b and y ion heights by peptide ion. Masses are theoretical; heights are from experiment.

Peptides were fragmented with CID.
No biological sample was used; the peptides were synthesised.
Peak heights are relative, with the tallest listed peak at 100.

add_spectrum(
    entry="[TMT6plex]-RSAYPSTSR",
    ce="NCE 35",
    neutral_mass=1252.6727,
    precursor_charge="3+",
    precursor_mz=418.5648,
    peakList=[(131.579,4,"y2²⁺"),(175.119,28,"y1"),(193.639,15,"b1²⁺"),(225.619,1,"y4²⁺"),(237.155,15,"b2²⁺"),(262.151,5,"y2"),(272.674,18,"b3²⁺"),(274.145,30,"y5²⁺"),(354.206,38,"b4²⁺"),(355.677,8,"y6²⁺"),(363.199,15,"y3"),(386.271,14,"b1"),(391.196,11,"y7²⁺"),(402.732,31,"b5²⁺"),(434.712,1,"y8²⁺"),(446.248,20,"b6²⁺"),(450.231,39,"y4"),(473.303,7,"b2"),(496.772,26,"b7²⁺"),(540.288,47,"b8²⁺"),(544.340,6,"b3"),(547.283,100,"y5"),(707.404,10,"b4"),(710.347,6,"y6"),(781.384,7,"y7"),(868.416,3,"y8")]
)

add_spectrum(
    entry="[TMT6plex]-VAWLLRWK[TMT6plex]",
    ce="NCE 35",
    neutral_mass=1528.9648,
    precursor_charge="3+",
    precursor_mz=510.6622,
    peakList=[(188.642,6,"y1²⁺"),(329.239,11,"b1"),(359.732,6,"y3²⁺"),(376.276,56,"y1"),(400.276,22,"b2"),(416.274,6,"y4²⁺"),(472.816,6,"y5²⁺"),(484.816,56,"b6²⁺"),(562.355,100,"y2"),(565.855,17,"y6²⁺"),(577.855,11,"b7²⁺"),(586.355,78,"b3"),(601.374,33,"y7²⁺"),(699.439,61,"b4"),(812.523,17,"b5")]
)

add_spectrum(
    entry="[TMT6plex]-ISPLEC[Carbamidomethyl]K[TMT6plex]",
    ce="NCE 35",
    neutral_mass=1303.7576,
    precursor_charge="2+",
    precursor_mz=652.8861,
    peakList=[(343.254,47,"b1"),(376.276,13,"y1"),(430.286,48,"b2"),(438.247,3,"y5²⁺"),(481.763,4,"y6²⁺"),(536.306,46,"y2"),(640.423,8,"b4"),(665.349,17,"y3"),(769.466,30,"b5"),(778.433,8,"y4"),(875.486,95,"y5"),(929.496,6,"b6"),(962.518,100,"y6")]
)

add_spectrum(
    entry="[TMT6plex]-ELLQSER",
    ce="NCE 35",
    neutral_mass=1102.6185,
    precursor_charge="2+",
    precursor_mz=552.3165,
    peakList=[(175.119,45,"y1"),(304.162,6,"y2"),(359.213,48,"b1"),(373.214,3,"y6²⁺"),(391.194,9,"y3"),(472.297,52,"b2"),(519.252,18,"y4"),(585.381,67,"b3"),(632.336,24,"y5"),(713.440,76,"b4"),(745.420,58,"y6"),(800.472,36,"b5"),(929.514,100,"b6")]
)

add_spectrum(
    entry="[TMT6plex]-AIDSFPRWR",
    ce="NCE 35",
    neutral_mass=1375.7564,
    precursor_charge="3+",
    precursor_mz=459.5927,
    peakList=[(175.119,1,"y1"),(307.680,3,"y4²⁺"),(414.291,2,"b2"),(424.730,100,"y6²⁺"),(508.790,3,"b7²⁺"),(529.318,57,"b3"),(601.830,3,"b8²⁺"),(614.352,1,"y4"),(616.350,5,"b4")]
)

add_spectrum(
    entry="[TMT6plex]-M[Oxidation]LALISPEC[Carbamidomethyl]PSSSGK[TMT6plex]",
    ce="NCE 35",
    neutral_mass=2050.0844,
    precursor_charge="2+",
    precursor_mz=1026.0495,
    peakList=[(376.276,3,"y1"),(377.206,4,"b1"),(433.297,4,"y2"),(490.290,6,"b2"),(520.329,4,"y3"),(561.327,13,"b3"),(607.361,4,"y4"),(674.411,28,"b4"),(694.393,1,"y5"),(787.495,40,"b5"),(791.446,25,"y6"),(874.527,29,"b6"),(951.477,17,"y7"),(971.580,3,"b7"),(1080.519,5,"y8"),(1100.622,5,"b8"),(1177.572,79,"y9"),(1260.653,5,"b9"),(1264.604,100,"y10"),(1377.688,26,"y11"),(1490.772,14,"y12"),(1561.809,9,"y13"),(1674.893,5,"y14"),(1675.823,4,"b14")]
)

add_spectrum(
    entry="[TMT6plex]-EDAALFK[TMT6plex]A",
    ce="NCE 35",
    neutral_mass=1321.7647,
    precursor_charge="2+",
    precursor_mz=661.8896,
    peakList=[(359.213,19,"b1"),(447.313,21,"y2"),(474.240,100,"b2"),(545.277,21,"b3"),(594.381,38,"y3"),(616.314,32,"b4"),(617.366,68,"b7²⁺"),(707.465,23,"y4"),(729.398,33,"b5"),(778.502,24,"y5"),(849.540,85,"y6"),(876.466,21,"b6"),(964.567,25,"y7")]
)

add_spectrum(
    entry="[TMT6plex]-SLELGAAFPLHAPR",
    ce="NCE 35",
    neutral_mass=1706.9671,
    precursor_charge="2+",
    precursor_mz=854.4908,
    peakList=[(272.172,7,"y2"),(317.202,20,"b1"),(343.209,10,"y3"),(419.240,4,"y7²⁺"),(430.286,22,"b2"),(480.268,12,"y4"),(559.329,100,"b3"),(593.352,3,"y5"),(672.413,47,"b4"),(683.390,31,"b11²⁺"),(690.405,71,"y6"),(696.393,2,"y13²⁺"),(718.909,29,"b12²⁺"),(729.434,38,"b5"),(767.435,1,"b13²⁺"),(800.472,49,"b6"),(837.473,38,"y7"),(871.509,56,"b7"),(908.510,40,"y8"),(979.547,25,"y9"),(1018.577,63,"b8"),(1036.569,92,"y10"),(1115.630,3,"b9"),(1149.653,62,"y11"),(1228.714,21,"b10"),(1278.695,29,"y12"),(1365.773,13,"b11"),(1391.779,19,"y13"),(1436.810,12,"b12"),(1533.863,5,"b13")]
)

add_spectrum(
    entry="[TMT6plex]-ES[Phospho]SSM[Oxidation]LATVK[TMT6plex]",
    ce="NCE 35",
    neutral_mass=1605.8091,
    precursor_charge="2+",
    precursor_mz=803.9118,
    peakList=[(359.213,35,"b1"),(376.276,100,"y1"),(454.278,1,"y6²⁺"),(475.344,39,"y2"),(526.211,25,"b2"),(576.392,52,"y3"),(613.243,7,"b3"),(647.429,44,"y4"),(700.275,12,"b4"),(760.513,49,"y5"),(847.311,9,"b5"),(907.548,14,"y6"),(960.395,20,"b6"),(994.580,15,"y7"),(1031.432,29,"b7"),(1081.612,61,"y8"),(1132.479,4,"b8"),(1231.548,14,"b9"),(1248.611,12,"y9")]
)

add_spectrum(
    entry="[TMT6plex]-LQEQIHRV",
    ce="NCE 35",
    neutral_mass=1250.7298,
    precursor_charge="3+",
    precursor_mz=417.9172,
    peakList=[(206.127,20,"y3²⁺"),(262.669,12,"y4²⁺"),(274.187,22,"y2"),(326.698,9,"y5²⁺"),(343.254,31,"b1"),(391.219,6,"y6²⁺"),(411.246,100,"y3"),(455.249,3,"y7²⁺"),(471.313,62,"b2"),(489.782,11,"b6²⁺"),(524.330,82,"y4"),(567.833,12,"b7²⁺"),(600.355,46,"b3"),(652.389,12,"y5"),(728.414,38,"b4"),(781.432,3,"y6"),(841.498,9,"b5")]
)

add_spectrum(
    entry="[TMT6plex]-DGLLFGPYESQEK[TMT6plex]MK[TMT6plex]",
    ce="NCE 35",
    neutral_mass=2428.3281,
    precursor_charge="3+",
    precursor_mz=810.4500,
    peakList=[(345.197,23,"b1"),(376.276,23,"y1"),(402.219,19,"b2"),(432.791,26,"y3²⁺"),(497.312,9,"y4²⁺"),(507.316,19,"y2"),(515.303,53,"b3"),(561.341,7,"y5²⁺"),(604.857,49,"y6²⁺"),(628.387,67,"b4"),(669.379,12,"y7²⁺"),(750.910,5,"y8²⁺"),(775.455,54,"b5"),(799.437,26,"y9²⁺"),(827.947,86,"y10²⁺"),(832.477,39,"b6"),(864.574,18,"y3"),(901.482,100,"y11²⁺"),(929.529,2,"b7"),(958.024,65,"y12²⁺"),(962.017,37,"b13²⁺"),(993.617,16,"y4"),(1014.566,14,"y13²⁺"),(1027.537,28,"b14²⁺"),(1043.076,74,"y14²⁺"),(1092.593,12,"b8"),(1121.675,7,"y5"),(1208.707,14,"y6"),(1221.635,23,"b9"),(1308.667,2,"b10"),(1337.750,5,"y7"),(1436.726,4,"b11"),(1500.813,5,"y8"),(1565.769,7,"b12"),(1597.866,4,"y9"),(1654.887,5,"y10")]
)

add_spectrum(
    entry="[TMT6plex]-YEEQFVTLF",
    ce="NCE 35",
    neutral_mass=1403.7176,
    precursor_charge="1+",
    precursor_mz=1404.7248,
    peakList=[(522.276,7,"b2"),(651.319,13,"b3"),(779.377,31,"b4"),(926.446,65,"b5"),(1025.514,100,"b6"),(1126.562,69,"b7"),(1239.646,60,"b8")]
)

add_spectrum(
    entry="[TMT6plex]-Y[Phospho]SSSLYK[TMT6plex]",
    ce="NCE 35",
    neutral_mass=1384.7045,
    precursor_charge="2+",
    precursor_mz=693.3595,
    peakList=[(376.276,95,"y1"),(473.200,38,"b1"),(539.339,100,"y2"),(560.232,19,"b2"),(647.264,10,"b3"),(652.423,59,"y3"),(734.296,9,"b4"),(739.455,39,"y4"),(826.487,36,"y5"),(847.380,27,"b5"),(913.519,66,"y6"),(1010.443,78,"b6")]
)

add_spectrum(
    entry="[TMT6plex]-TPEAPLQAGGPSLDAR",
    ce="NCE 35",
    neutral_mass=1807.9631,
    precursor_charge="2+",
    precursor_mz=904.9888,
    peakList=[(331.218,33,"b1"),(361.183,2,"y3"),(474.267,1,"y4"),(557.313,36,"b3"),(591.317,3,"y12²⁺"),(626.836,4,"y13²⁺"),(628.350,28,"b4"),(658.352,7,"y6"),(715.373,8,"y7"),(725.403,2,"b5"),(739.884,13,"y15²⁺"),(772.395,20,"y8"),(838.487,7,"b6"),(843.432,21,"y9"),(966.546,16,"b7"),(971.490,7,"y10"),(1037.583,13,"b8"),(1084.575,4,"y11"),(1094.604,8,"b9"),(1151.626,9,"b10"),(1181.627,63,"y12"),(1252.664,34,"y13"),(1335.711,2,"b12"),(1381.707,3,"y14"),(1448.795,2,"b13"),(1478.760,100,"y15"),(1563.822,52,"b14"),(1634.859,3,"b15")]
)